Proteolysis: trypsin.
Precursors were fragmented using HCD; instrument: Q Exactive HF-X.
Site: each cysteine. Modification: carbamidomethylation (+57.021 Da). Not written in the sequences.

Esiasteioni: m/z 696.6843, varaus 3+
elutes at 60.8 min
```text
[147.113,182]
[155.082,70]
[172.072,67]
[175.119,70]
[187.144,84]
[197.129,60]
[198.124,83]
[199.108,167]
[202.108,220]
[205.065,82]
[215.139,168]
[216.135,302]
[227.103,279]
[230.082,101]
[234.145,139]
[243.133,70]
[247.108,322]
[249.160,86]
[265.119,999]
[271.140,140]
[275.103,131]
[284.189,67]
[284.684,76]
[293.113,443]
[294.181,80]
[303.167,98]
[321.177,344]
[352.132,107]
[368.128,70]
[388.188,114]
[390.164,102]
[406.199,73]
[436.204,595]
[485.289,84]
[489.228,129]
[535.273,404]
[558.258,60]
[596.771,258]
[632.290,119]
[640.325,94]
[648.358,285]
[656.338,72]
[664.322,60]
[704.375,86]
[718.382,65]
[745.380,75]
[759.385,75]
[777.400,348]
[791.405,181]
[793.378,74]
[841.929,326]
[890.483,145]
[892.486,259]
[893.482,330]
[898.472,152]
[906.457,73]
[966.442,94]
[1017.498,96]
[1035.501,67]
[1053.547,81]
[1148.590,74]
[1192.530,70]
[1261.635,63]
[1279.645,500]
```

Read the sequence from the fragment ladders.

Precursor m/z 696.6843 at 3+ works out to 2087.031 Da neutral mass.

Stepping through the y ions from the C-terminus, beginning from water plus a proton (19.018):
y1 147.113: +128.095 = K
y2 234.145: +87.032 = S
y3 321.177: +87.032 = S
y4 436.204: +115.027 = possibly D
y5 535.273: +99.069 = V
y6 648.358: +113.085 = L/I
y7 777.400: +129.042 = E
y8 890.483: +113.083 = L/I
y9 1053.547: +163.064 = Y
y11 1279.645: +226.098 = possibly E + P (order not shown)
From the last y ion up to MH+: 808.39 = a gap that this step does not resolve

The b ions, taken from the N-terminus, build up from a proton (1.007):
b2 293.113: +292.106 = possibly E + Y (order not shown)
b3 406.199: +113.086 = L/I
b? 906.457: +500.258 = a gap that this step does not resolve
b? 1035.501: +129.044 = E

Between the cleavages of b 406.199 and y 1279.645, by the precursor mass: 403.20 = a gap that this step does not resolve
Between the cleavages of b 906.457 and y 1279.645, by the precursor mass: 97.06 = P

Reading, N- to C-terminus: [gap 292.106]L[gap 403.20]PEYLELV[gap 115.027]SSK (unresolved stretches are given as masses). I and L are not distinguished.

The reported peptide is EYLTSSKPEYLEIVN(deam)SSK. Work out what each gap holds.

EY weighs 292.106, for the gap of 292.106.
TSSK weighs 403.207, for the gap of 403.20.
N(deam) weighs 115.027, for the gap of 115.027.
Peptide mass: 2087.031 Da (calculated).

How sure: 0.99
Fragment annotation: 147.113 [y1] | 187.144 [int LT-CO] | 197.129 [int LT-H2O] | 199.108 [int PE-CO] | 215.139 [int LT] | 216.135 [y2-H2O] | 227.103 [int PE] | 234.145 [y2] | 243.133 [int LE] | 265.119 [a2] | 275.103 [b2-H2O] | 293.113 [b2] | 303.167 [y3-H2O] | 321.177 [y3] | 388.188 [b3-H2O] | 390.164 [int PEY] | 406.199 [b3] | 436.204 [y4] | 535.273 [y5] | 632.290 [int PEYLE] | 640.325 [y11^2+] | 648.358 [y6] | 704.375 [y12^2+] | 745.380 [int PEYLEI] | 759.385 [y7-H2O] | 777.400 [y7] | 791.405 [y14^2+] | 841.929 [y15^2+] | 890.483 [y8] | 898.472 [y16^2+] | 906.457 [b8] | 1017.498 [b9-H2O] | 1035.501 [b9] | 1053.547 [y9] | 1261.635 [y11-H2O] | 1279.645 [y11]